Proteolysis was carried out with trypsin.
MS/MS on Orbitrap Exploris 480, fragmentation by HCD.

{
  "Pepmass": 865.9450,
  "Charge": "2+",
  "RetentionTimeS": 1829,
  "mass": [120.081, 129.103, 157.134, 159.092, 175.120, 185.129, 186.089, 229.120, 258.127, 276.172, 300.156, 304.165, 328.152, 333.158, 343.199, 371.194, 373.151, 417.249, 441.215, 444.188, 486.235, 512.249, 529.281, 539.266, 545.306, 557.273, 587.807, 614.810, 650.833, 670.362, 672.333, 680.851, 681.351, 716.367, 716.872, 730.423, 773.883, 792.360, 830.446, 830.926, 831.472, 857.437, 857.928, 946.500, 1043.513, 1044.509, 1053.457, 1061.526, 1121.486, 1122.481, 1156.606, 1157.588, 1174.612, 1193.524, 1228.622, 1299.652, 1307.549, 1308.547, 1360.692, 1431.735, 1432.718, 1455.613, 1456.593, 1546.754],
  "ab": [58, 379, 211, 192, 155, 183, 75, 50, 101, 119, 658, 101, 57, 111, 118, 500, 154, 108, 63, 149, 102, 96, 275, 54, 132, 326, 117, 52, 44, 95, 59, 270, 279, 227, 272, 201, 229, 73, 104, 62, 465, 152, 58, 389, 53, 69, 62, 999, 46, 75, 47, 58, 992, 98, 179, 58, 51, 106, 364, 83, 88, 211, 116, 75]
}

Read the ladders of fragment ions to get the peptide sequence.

The 2+ precursor ion, m/z 865.9450, has neutral mass 1729.875 Da.

y-ion series, C-terminus onward, starting at 19.018 (water plus a proton):
y1 175.120: +156.102 = R
y2 304.165: +129.045 = E
y3 417.249: +113.084 = L/I
y4 545.306: +128.057 = Q
y6 730.423: +185.117 = tentatively G + K, order unknown
y7 831.472: +101.049 = T
y8 946.500: +115.028 = D
y9 1061.526: +115.026 = D
y10 1174.612: +113.086 = L/I
y11 1360.692: +186.080 = W
y12 1431.735: +71.043 = A
y13 1546.754: +115.019 = D
Gap from the last y ion to MH+: 184.13 = tentatively A + L/I, order unknown

b series, read from the N-terminus, starting from a proton (1.007):
b2 185.129: +184.122 = tentatively A + L/I, order unknown
b3 300.156: +115.027 = D
b4 371.194: +71.038 = A
b5 557.273: +186.079 = W
b6 670.362: +113.089 = L/I

These steps get as far as <184.122>DAWLDDT<185.117>QLER, leaving the gaps open. I and L are not distinguished.

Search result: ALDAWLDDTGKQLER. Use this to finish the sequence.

AL weighs 184.121, for the gap of 184.122.
GK weighs 185.116, for the gap of 185.117.
Peptide mass: 1729.864 Da (calculated).

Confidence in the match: near certain
Assignments:
1061.526 y9+
1174.612 y10+
300.156 b3+
371.194 b4+
831.472 y7+
946.500 y8+
1360.692 y11+
557.273 b5+
681.351 y11++ isotope
529.281 a5+
716.872 y12++ isotope
680.851 y11++
773.883 y13++
716.367 y12++
157.134 a2+
730.423 y6+
159.092 immonium W
185.129 b2+
175.120 y1+
373.151 int(DAW)
857.437 prec-NH3++
545.306 y4+
343.199 a4+
587.807 y10++
417.249 y3+
486.235 int(LDAW)
258.127 int(AW)
304.165 y2+
670.362 b6+
1431.735 y12+
1546.754 y13+
1044.509 y9-NH3+
672.333 y11-NH3++
1157.588 y10-NH3+
539.266 b5-H2O+
1043.513 y9-H2O+
229.120 int(LD)
1156.606 y10-H2O+